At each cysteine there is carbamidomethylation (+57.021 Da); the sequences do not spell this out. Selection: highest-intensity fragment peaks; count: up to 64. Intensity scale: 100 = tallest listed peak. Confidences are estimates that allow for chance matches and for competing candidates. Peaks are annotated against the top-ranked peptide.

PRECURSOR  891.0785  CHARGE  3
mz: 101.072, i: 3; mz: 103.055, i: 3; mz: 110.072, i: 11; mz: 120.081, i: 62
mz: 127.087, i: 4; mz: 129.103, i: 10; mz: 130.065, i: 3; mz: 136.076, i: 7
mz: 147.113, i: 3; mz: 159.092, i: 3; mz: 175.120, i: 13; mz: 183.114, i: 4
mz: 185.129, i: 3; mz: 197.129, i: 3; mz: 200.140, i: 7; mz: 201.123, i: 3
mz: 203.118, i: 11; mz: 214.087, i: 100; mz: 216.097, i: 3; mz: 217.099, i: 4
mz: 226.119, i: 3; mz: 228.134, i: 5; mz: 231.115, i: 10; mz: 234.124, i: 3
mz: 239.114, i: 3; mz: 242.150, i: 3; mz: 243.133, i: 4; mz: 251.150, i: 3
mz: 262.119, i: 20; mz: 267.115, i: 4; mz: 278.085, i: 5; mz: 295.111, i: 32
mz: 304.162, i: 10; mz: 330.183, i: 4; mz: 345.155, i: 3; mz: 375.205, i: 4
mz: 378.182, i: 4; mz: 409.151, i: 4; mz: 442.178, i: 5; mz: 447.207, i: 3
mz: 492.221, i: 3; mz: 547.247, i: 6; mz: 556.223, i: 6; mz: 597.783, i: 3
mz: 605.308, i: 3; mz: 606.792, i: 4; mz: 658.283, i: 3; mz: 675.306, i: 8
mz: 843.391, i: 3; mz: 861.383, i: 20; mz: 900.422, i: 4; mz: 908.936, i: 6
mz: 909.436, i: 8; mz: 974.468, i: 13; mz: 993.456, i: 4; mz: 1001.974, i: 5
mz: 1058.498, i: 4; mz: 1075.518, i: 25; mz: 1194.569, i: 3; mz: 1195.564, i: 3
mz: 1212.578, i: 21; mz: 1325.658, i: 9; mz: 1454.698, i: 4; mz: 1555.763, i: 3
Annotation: 175.120 (y1 +R), 304.162 (y2 +E), 547.247 (y4 +NE), 675.306 (y5 +Q), 861.383 (y6 +W), 974.468 (y7 +L), 1075.518 (y8 +T), 1212.578 (y9 +H), 606.792 (y9^2), 1325.658 (y10 +L), 1454.698 (y11 +E), 1555.763 (y12 +T), 908.936 (y15^2 +GGF), 1001.974 (y17^2 +AD), 295.111 (b2 +FM(+15.99)), 442.178 (b3 +F), 556.223 (b4 +N), 658.283 (y5-NH3), 1194.569 (y9-H2O), 597.783 (y9-H2O^2), 900.422 (y15-NH3^2), 993.456 (y17-NH3^2), 231.115 (b2-CH4SO), 378.182 (b3-CH4SO), 492.221 (b4-CH4SO), 605.308 (b5-CH4SO), 267.115 (a2), 185.129 (internal-IA), 200.140 (internal-NI-CO), 228.134 (internal-NI), 234.124 (internal-FN-CO), 239.114 (internal-HT), 243.133 (internal-EL), 251.150 (internal-LH), 262.119 (internal-FN), 375.205 (internal-FNI), 409.151 (internal-M(+15.99)FN), 101.072 (imm. Q), 110.072 (imm. H), 120.081 (imm. F), 159.092 (imm. W), 909.436 (y15^2 13C), 1195.564 (y9-H2O 13C)
Ranked matches:
1. FM(+15.99)FNIADGGFTELHTLWQNEER (99%)
Mods: oxidation on M2 | Elemental formula: C120H171N31O37S | Calculated monoisotopic mass: 2670.2173 Da | Precursor mass error: -1.4 ppm | Measured neutral mass: 2670.214 Da | Stretches of unproven order: F1-M2, A6-D7, G8-F10, N19-E20

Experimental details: Sample origin: Homo sapiens. The digesting enzyme was trypsin. Peptide fragmentation: HCD.